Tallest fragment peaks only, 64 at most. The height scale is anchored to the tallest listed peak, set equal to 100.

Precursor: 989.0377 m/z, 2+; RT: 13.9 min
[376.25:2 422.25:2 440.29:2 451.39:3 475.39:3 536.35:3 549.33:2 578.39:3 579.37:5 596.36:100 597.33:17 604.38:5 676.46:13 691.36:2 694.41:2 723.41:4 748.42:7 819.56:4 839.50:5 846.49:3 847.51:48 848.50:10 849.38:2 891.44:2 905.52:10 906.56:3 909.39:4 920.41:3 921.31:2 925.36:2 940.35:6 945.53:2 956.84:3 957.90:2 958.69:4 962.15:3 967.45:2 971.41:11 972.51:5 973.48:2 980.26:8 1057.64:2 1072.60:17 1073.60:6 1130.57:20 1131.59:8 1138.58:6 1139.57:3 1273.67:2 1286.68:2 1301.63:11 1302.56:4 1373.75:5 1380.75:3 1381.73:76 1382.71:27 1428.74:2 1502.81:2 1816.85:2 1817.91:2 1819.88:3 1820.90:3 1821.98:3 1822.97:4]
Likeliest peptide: [TMTpro]-AVESGVPQPPDPPVQR
Reliability: firm, 99%
Explained intensity: 73%; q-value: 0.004; Organism: Homo sapiens; Residues the ladder does not order: P7-Q8, P9-D11, P12-R16
Peak annotations:
596.36 → y5
1381.73 → b11
847.51 → b6
1382.71 → b11 13C
1130.57 → y10
1072.60 → b8
597.33 → y5 13C
848.50 → b6 13C
905.52 → y8
1131.59 → y10 13C
980.26 → prec-H2O^2
748.42 → b5
1073.60 → b8 13C
604.38 → b3
579.37 → y5-NH3
1373.75 → y13
819.56 → a6
578.39 → y5-H2O
475.39 → b2
906.56 → y8 13C
691.36 → b4
1502.81 → y14
1286.68 → y12
694.41 → y6-NH3
376.25 → b1

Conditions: The sample under study is from Homo sapiens. Proteolytic enzyme: trypsin. Instrument used: Orbitrap Fusion Lumos. Fragmentation used: CID. Fragment tolerance: 0.5 m/z.